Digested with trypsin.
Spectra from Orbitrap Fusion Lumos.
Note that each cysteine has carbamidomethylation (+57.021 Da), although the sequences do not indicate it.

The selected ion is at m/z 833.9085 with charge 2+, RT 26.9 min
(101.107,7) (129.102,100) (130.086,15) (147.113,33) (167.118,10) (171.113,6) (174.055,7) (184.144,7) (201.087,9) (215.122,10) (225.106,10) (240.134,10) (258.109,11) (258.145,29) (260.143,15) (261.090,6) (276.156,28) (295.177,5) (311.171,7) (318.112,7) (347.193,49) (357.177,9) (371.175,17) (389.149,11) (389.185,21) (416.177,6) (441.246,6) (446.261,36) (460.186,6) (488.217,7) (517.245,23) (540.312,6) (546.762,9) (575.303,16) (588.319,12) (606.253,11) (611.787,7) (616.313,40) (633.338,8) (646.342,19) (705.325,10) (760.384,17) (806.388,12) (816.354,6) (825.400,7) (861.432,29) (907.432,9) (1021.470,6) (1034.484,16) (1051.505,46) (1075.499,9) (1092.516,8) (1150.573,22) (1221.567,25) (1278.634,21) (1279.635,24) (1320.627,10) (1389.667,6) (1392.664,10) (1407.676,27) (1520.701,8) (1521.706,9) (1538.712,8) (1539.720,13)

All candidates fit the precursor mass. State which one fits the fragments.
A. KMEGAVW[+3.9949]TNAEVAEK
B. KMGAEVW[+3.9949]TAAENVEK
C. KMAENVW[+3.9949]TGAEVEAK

Which one? A, KMEGAVW[+3.9949]TNAEVAEK.

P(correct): 0.90
Assigned peaks:
  129.102 y(1)-H2O
  347.193 y(3)
  1051.505 y(9)
  616.313 b(6)
  446.261 y(4)
  147.113 y(1)
  861.432 y(8)
  258.145 y(2)-H2O
  276.156 y(2)
  1407.676 y(13)
  1221.567 b(11)
  1279.635 y(12) M+1
  517.245 b(5)
  1150.573 y(10)
  1278.634 y(12)
  389.185 b(3)
  646.342 y(6)
  371.175 b(3)-H2O
  760.384 y(7)
  1034.484 y(9)-NH3
  575.303 y(5)
  130.086 y(1)-NH3
  260.143 b(2)
  1539.720 y(14) M+1
  806.388 b(7)
  588.319 a(6)
  389.149 MEGA internal
  258.109 EGA internal
  1320.627 b(12)
  907.432 b(8)
  201.087 AE internal
  357.177 EGAV internal
  1521.706 b(14) M+1
  546.762 b(10)^2
  1520.701 b(14)
  1092.516 b(10)
  1538.712 y(14)
  318.112 MEG internal
  101.107 a(1)
  825.400 parent-NH3^2
  1389.667 y(13)-H2O
  416.177 TNAE internal
  1021.470 b(9)
  171.113 AV internal
  261.090 ME internal